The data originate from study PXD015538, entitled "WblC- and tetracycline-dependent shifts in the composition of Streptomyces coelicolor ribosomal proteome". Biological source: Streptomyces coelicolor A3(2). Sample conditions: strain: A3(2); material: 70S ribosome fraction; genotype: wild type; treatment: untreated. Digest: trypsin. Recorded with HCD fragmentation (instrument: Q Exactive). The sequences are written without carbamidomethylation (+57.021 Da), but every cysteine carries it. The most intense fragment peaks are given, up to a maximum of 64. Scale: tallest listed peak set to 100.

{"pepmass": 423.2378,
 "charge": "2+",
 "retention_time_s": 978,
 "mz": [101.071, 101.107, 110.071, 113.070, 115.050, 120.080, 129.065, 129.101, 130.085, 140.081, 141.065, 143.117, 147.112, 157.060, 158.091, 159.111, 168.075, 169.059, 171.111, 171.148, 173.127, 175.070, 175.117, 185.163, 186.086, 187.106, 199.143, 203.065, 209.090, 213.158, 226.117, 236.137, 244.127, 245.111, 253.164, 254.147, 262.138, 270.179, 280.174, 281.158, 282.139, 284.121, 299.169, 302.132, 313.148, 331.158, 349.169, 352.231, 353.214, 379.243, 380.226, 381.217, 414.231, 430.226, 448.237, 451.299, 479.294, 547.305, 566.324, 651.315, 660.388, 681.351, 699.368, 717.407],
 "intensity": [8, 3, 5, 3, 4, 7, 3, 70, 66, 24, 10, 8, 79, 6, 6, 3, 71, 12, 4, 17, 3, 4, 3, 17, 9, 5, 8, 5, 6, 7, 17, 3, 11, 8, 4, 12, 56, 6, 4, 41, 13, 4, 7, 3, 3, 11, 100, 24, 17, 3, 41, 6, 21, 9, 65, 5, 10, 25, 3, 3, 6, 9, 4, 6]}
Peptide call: QGLVVSDK
Confidence: firm
Molecular formula: C36H64N10O13; Calculated mass: 844.4654 Da; Backbone bonds with an ion: 7 of 7; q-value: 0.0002; Protein match: Small ribosomal subunit protein uS17 (rpsQ, Q9L0D1); Position in protein: 21-28; Taxon: Streptomyces coelicolor; Residues the ladder does not order: none
Labelled peaks: 101.071 -> a1, 101.107 -> imm(K), 129.101 -> y1-H2O, 130.085 -> y1-NH3, 143.117 -> GL-CO internal, 147.112 -> y1, 158.091 -> a2, 159.111 -> VS-CO internal, 168.075 -> b2-H2O, 169.059 -> b2-NH3, 171.111 -> GL internal, 171.148 -> VV-CO internal, 175.070 -> SD-CO internal, 185.163 -> LV-CO internal, 186.086 -> b2, 187.106 -> VS internal, 199.143 -> VV internal, 203.065 -> SD internal, 213.158 -> LV internal, 244.127 -> y2-H2O, 245.111 -> y2-NH3, 262.138 -> y2, 270.179 -> GLV internal, 281.158 -> b3-H2O, 282.139 -> b3-NH3, 284.121 -> VSD-H2O internal, 299.169 -> b3, 302.132 -> VSD internal, 331.158 -> y3-H2O, 349.169 -> y3, 380.226 -> b4-H2O, 414.231 -> p-H2O++, 430.226 -> y4-H2O, 448.237 -> y4, 479.294 -> b5-H2O, 547.305 -> y5, 566.324 -> b6-H2O, 660.388 -> y6, 681.351 -> b7-H2O, 699.368 -> b7, 717.407 -> y7